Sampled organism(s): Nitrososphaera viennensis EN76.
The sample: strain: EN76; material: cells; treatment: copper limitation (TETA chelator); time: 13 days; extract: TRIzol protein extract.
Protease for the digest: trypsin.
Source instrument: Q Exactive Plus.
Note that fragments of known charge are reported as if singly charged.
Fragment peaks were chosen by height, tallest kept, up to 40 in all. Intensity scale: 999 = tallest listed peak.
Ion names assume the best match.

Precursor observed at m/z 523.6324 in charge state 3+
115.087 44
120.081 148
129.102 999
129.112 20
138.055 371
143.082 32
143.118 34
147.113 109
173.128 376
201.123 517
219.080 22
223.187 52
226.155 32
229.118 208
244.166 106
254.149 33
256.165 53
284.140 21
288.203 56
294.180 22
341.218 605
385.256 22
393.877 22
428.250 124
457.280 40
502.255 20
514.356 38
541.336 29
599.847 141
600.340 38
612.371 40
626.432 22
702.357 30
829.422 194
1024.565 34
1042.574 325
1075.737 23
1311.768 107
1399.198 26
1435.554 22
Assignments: 147.113 y1 +K, 244.166 y2 +P, 341.218 y3 +P, 428.250 y4 +S, 541.336 y5 +L, 612.371 y6 +A, 1042.574 y9 +PWF, 229.118 b2 +VE, 129.102 y1-H2O, 226.155 y2-H2O, 1024.565 y9-H2O, 201.123 a2, 284.140 int(PW), 702.357 int(PWFALS), 120.081 F immonium
Rank 1: VEGIKPWFALSPPK
Confidence: confident
PTMs: none
Monoisotopic mass: 1567.8762 Da
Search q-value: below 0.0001
Protein's organism: Nitrososphaera viennensis
Precursor neutral mass: 1567.875 Da